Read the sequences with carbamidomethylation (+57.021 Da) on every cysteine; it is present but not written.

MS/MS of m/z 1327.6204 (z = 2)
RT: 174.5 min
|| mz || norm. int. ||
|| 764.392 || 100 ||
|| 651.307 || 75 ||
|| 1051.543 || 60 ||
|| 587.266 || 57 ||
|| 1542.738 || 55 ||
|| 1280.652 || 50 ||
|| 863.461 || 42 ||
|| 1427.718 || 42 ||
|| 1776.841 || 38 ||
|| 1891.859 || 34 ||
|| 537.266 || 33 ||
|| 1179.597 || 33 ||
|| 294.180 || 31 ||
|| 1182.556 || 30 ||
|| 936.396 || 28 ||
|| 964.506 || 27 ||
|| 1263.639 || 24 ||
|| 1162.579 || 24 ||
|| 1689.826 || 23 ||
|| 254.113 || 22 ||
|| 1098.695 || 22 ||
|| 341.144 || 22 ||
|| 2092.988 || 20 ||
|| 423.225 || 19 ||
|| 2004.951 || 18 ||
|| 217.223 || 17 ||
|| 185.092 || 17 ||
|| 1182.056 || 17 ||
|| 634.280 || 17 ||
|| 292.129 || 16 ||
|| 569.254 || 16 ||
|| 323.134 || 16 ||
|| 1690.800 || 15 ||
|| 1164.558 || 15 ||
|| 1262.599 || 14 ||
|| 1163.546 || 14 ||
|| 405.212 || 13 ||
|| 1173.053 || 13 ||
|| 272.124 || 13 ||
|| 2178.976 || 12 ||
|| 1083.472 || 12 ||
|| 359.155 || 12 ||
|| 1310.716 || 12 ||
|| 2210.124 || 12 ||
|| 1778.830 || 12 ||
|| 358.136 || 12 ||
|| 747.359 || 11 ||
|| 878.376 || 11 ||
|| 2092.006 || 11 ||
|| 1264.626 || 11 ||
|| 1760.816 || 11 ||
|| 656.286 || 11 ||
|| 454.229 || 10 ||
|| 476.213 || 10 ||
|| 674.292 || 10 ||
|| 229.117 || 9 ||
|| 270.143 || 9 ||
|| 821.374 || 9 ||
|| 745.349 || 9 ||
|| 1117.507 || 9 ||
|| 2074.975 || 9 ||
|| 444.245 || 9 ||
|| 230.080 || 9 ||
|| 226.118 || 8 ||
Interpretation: SGFPSSSLDSFDFTQSTVLNNEFK - 99%
PTMs: none
Error: +3.0 ppm
Matched intensity: 72%
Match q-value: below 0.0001
From protein: Internexin neuronal intermediate filament protein, alpha b (inab, F1Q8F1)
Location: 57-80
Protein's organism: Danio rerio
Peaks accounted for: 764.392 y(6) | 651.307 y(5) | 1051.543 y(9) | 587.266 int. PSSSLD | 1542.738 y(13) | 1280.652 y(11) | 863.461 y(7) | 1427.718 y(12) | 1776.841 y(15) | 1891.859 y(16) | 537.266 y(4) | 1179.597 y(10) | 294.180 y(2) | 1182.556 y(21)++ isotope | 964.506 y(8) | 1162.579 y(10)-NH3 | 1689.826 y(14) | 254.113 int. PSS-H2O | 423.225 y(3) | 2004.951 y(17) | 185.092 int. PS | 1182.056 y(21)++ | 634.280 y(5)-NH3 | 292.129 b(3) | 405.212 y(3)-H2O | 1173.053 y(21)-H2O++ | 272.124 int. PSS | 359.155 int. PSSS | 358.136 int. NNE | 747.359 y(6)-NH3 | 878.376 b(9) | 2092.006 y(18) | 476.213 b(5) | 229.117 int. LD | 745.349 b(8)-H2O | 2074.975 y(18)-NH3

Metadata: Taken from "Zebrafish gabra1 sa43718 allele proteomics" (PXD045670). Sample origin: Danio rerio. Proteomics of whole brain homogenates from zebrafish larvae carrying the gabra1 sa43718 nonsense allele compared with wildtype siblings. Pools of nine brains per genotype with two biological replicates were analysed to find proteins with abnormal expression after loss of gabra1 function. Sample conditions: material: whole brain homogenate. The digest was prepared with trypsin. Instrument used: Q Exactive.